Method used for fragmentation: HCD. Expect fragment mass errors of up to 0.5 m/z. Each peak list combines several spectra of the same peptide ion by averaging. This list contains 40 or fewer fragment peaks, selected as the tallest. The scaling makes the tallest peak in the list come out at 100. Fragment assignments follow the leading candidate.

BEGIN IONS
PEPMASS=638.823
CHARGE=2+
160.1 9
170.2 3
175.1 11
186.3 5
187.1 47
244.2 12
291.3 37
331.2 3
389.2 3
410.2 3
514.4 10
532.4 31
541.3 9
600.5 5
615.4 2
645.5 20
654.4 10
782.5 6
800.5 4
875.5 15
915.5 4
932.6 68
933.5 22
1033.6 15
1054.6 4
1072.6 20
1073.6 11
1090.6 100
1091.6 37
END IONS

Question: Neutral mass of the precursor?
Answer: 1275.631 Da = 2 × (m/z − 1.00728).

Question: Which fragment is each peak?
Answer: 291.3 -> y3 +SGK; 532.4 -> y5 +LQ; 645.5 -> y6 +L; 875.5 -> y8 +DD; 932.6 -> y9 +G; 1033.6 -> y10 +T; 1090.6 -> y11 +G; 187.1 -> b2 +SV; 244.2 -> b3 +G; 186.3 -> y2-H2O; 514.4 -> y5-H2O; 915.5 -> y9-NH3; 1072.6 -> y11-H2O; 170.2 -> b2-NH3; 933.5 -> y9 iso1; 1091.6 -> y11 iso1

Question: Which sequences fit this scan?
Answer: SVGTGDDLLQSGK
How sure: 99%

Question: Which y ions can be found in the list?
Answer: y3, y5, y6, y8, y9, y10 and y11.

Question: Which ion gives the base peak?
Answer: The ion at m/z 1090.6 is y11, corresponding to the last 11 residues (GTGDDLLQSGK), charge 1+.

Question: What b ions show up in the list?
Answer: b2 and b3.

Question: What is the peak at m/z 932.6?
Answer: m/z 932.6 is y9: the last 9 residues (GDDLLQSGK), charge 1+.